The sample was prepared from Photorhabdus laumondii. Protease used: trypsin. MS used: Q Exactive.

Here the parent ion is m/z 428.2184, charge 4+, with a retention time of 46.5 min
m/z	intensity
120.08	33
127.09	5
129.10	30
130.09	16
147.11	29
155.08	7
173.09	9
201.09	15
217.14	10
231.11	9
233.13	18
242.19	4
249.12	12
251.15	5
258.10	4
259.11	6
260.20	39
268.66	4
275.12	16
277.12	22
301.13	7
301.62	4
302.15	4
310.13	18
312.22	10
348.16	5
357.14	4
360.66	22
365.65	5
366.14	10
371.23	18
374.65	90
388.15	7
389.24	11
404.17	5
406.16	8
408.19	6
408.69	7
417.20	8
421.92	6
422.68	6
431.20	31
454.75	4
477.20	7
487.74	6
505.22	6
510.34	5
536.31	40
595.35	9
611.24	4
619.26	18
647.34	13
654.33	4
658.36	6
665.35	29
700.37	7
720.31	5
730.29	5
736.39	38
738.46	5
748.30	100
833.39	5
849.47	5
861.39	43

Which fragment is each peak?
y1 +K	147.11
y2 +L	260.20
y3 +E	389.24
y4 +F	536.31
y4²⁺	268.66
y5 +E	665.35
y6 +A	736.39
y7 +L	849.47
b2 +HH	275.12
b3 +E	404.17
b4 +T	505.22
b5 +N	619.26
b5²⁺	310.13
b6 +E	748.30
b6²⁺	374.65
b7 +L	861.39
b7²⁺	431.20
b8²⁺ +L	487.74
y1-H2O	129.10
y1-NH3	130.09
y2-H2O	242.19
y3-H2O	371.23
y5-H2O	647.34
b5-H2O²⁺	301.13
b6-H2O	730.29
b6-H2O²⁺	365.65
b6-NH3²⁺	366.14
b7-NH3²⁺	422.68
a6	720.31
a7	833.39
int AE-CO	173.09
int AE	201.09
int EF-CO	249.12
int EF-H2O	259.11
int EF	277.12
int AEF	348.16
int EFE-H2O	388.15
int EFE	406.16
int AEFE	477.20
imm F	120.08
b5-H2O²⁺ 13C	301.62

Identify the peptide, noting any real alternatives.
HHETNELLAEFELK [99%]

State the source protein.
Aconitate hydratase B (acnB, A0A6L9JHQ3), residues 318 to 331.

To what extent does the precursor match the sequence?
Computed m/z 428.2178, giving +1.4 ppm error.

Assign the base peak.
The peak at m/z 748.30 belongs to b6, i.e. the first 6 residues (HHETNE), charge 1+.